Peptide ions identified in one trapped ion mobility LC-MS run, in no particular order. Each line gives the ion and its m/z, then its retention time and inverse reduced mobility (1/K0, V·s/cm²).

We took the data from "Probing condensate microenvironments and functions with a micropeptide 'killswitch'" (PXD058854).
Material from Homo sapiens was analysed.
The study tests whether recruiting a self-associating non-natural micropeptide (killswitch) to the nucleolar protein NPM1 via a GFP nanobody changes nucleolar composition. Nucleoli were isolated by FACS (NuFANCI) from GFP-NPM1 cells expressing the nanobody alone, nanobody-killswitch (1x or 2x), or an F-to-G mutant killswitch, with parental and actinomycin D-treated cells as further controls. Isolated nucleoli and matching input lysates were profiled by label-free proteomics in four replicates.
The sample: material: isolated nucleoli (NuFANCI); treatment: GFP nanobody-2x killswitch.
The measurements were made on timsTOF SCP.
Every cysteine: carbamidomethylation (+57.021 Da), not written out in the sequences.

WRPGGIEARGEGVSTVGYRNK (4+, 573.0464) RT 23.2 min; 1/K0 = 0.886
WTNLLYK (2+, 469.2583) RT 33.7 min; 1/K0 = 0.787
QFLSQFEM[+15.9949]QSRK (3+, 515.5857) RT 29.1 min; 1/K0 = 0.780
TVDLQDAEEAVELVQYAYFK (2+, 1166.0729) RT 62.3 min; 1/K0 = 1.308
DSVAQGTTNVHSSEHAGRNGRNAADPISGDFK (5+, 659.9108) RT 21.2 min; 1/K0 = 0.917
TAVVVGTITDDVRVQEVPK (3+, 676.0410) RT 37.8 min; 1/K0 = 0.930
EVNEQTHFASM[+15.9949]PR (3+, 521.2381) RT 15.3 min; 1/K0 = 0.818
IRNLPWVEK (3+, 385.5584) RT 30.1 min; 1/K0 = 0.698
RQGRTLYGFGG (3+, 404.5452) RT 24.2 min; 1/K0 = 0.678
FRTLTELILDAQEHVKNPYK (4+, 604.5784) RT 48.6 min; 1/K0 = 0.825
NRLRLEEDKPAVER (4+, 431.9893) RT 16.4 min; 1/K0 = 0.764
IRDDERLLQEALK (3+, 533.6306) RT 31.8 min; 1/K0 = 0.832
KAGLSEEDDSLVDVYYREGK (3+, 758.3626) RT 33.0 min; 1/K0 = 0.995
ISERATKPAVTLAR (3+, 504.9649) RT 17.7 min; 1/K0 = 0.826
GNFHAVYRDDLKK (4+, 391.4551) RT 15.8 min; 1/K0 = 0.719
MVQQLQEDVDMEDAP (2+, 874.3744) RT 37.4 min; 1/K0 = 1.100
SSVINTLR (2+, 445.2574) RT 23.1 min; 1/K0 = 0.802
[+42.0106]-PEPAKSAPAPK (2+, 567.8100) RT 14.5 min; 1/K0 = 0.873
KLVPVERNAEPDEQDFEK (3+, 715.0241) RT 23.6 min; 1/K0 = 0.880
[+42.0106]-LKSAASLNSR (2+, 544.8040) RT 17.8 min; 1/K0 = 0.855
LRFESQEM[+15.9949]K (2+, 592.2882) RT 14.5 min; 1/K0 = 0.917
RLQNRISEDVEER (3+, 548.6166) RT 16.4 min; 1/K0 = 0.829
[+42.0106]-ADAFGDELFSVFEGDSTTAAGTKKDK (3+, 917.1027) RT 59.5 min; 1/K0 = 1.046
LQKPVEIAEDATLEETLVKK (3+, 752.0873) RT 38.9 min; 1/K0 = 1.028
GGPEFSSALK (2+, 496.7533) RT 25.6 min; 1/K0 = 0.795
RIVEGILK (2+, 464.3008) RT 23.2 min; 1/K0 = 0.836
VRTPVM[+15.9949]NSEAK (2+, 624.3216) RT 11.7 min; 1/K0 = 0.924
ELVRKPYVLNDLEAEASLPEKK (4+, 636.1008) RT 37.7 min; 1/K0 = 0.946
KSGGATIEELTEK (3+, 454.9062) RT 22.1 min; 1/K0 = 0.734
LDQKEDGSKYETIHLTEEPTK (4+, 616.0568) RT 23.4 min; 1/K0 = 0.924
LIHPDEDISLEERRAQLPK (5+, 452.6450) RT 29.8 min; 1/K0 = 0.791
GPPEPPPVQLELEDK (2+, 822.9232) RT 38.0 min; 1/K0 = 1.042
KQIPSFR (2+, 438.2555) RT 16.8 min; 1/K0 = 0.771
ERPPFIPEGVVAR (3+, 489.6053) RT 35.3 min; 1/K0 = 0.800
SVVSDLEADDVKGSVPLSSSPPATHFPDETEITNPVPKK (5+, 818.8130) RT 42.2 min; 1/K0 = 1.079
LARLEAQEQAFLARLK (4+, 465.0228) RT 40.8 min; 1/K0 = 0.746
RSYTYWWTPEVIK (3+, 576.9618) RT 20.4 min; 1/K0 = 0.838
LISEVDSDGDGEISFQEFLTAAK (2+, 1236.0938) RT 54.8 min; 1/K0 = 1.281
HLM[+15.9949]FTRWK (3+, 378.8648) RT 22.4 min; 1/K0 = 0.696
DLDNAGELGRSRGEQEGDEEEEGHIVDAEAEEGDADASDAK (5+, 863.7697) RT 27.6 min; 1/K0 = 1.043
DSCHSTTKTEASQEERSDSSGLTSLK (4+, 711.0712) RT 16.8 min; 1/K0 = 0.936
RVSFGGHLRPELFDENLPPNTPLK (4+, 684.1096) RT 40.6 min; 1/K0 = 0.938
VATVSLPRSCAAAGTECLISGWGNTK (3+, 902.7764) RT 57.2 min; 1/K0 = 1.034
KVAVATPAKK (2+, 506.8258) RT 11.0 min; 1/K0 = 0.823
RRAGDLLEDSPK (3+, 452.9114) RT 16.8 min; 1/K0 = 0.776
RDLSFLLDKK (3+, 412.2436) RT 30.5 min; 1/K0 = 0.704
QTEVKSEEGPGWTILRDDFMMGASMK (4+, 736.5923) RT 50.1 min; 1/K0 = 0.995
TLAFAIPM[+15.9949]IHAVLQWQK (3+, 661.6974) RT 54.9 min; 1/K0 = 0.839
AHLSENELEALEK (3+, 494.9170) RT 29.0 min; 1/K0 = 0.740
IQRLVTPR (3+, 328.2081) RT 16.4 min; 1/K0 = 0.688
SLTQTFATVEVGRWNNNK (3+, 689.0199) RT 39.3 min; 1/K0 = 0.919
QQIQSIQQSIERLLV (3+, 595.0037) RT 58.6 min; 1/K0 = 0.878
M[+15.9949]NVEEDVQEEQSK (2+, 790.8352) RT 16.4 min; 1/K0 = 0.987
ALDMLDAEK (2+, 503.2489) RT 29.1 min; 1/K0 = 0.828
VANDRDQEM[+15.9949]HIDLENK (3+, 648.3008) RT 15.9 min; 1/K0 = 0.874
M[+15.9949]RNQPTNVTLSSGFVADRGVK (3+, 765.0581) RT 27.8 min; 1/K0 = 1.025
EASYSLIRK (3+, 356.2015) RT 19.0 min; 1/K0 = 0.661
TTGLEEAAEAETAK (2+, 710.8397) RT 23.9 min; 1/K0 = 0.979
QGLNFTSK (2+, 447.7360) RT 21.5 min; 1/K0 = 0.782
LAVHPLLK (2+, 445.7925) RT 26.3 min; 1/K0 = 0.809